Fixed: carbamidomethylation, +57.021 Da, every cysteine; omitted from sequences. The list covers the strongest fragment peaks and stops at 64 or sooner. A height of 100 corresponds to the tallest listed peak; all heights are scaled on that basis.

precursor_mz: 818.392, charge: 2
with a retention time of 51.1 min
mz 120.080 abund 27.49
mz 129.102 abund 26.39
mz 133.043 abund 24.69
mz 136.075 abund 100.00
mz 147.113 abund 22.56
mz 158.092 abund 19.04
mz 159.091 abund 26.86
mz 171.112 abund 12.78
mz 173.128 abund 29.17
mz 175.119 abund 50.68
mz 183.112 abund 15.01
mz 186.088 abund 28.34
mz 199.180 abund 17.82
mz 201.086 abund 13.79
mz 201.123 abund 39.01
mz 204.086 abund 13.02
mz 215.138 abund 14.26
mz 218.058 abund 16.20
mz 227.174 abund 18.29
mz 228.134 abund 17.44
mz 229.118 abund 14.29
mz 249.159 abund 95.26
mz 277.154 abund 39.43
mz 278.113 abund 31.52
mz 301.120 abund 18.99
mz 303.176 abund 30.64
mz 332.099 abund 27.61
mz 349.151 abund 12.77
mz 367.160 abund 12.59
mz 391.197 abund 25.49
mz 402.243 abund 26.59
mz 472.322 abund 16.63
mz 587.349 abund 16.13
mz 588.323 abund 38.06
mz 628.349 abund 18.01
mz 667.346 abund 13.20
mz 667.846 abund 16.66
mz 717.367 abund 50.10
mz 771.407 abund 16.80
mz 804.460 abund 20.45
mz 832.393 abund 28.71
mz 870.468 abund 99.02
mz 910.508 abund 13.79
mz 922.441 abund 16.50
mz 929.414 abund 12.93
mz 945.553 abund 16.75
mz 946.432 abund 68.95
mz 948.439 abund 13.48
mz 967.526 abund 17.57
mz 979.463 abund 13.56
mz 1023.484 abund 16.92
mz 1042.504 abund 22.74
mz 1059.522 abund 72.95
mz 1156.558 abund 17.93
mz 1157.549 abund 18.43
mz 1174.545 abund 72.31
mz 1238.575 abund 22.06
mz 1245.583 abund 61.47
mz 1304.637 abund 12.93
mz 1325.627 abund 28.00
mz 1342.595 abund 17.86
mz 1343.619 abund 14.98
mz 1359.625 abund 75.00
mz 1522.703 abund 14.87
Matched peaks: 136.075 [imm(Y)] | 249.159 [a2] | 1359.625 [y11] | 1059.522 [y8] | 1174.545 [y9] | 946.432 [y7] | 1245.583 [y10] | 175.119 [y1] | 717.367 [y5] | 277.154 [b2] | 201.123 [internal DL-CO] | 588.323 [y4] | 278.113 [internal YN] | 303.176 [y2] | 832.393 [y6] | 186.088 [internal NA] | 159.091 [imm(W)] | 402.243 [y3] | 391.197 [b3] | 158.092 [y1-NH3] | 1342.595 [y11-NH3] | 228.134 [internal LN] | 229.118 [internal DL] | 929.414 [y7-NH3] | 349.151 [internal YNA]
Suggested sequence: IYNADLNDEWVQR
Certainty: 99%
Calculated mass: 1634.7689 Da | Share of listed intensity explained: 57% | Taxon: Homo sapiens | Specificity: one end was not made by the enzyme | Residues the ladder does not order: I1-Y2

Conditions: Sample origin: Homo sapiens. The sample: material: saliva. Protein digestion was performed with trypsin. Run on Q Exactive, fragmented with HCD.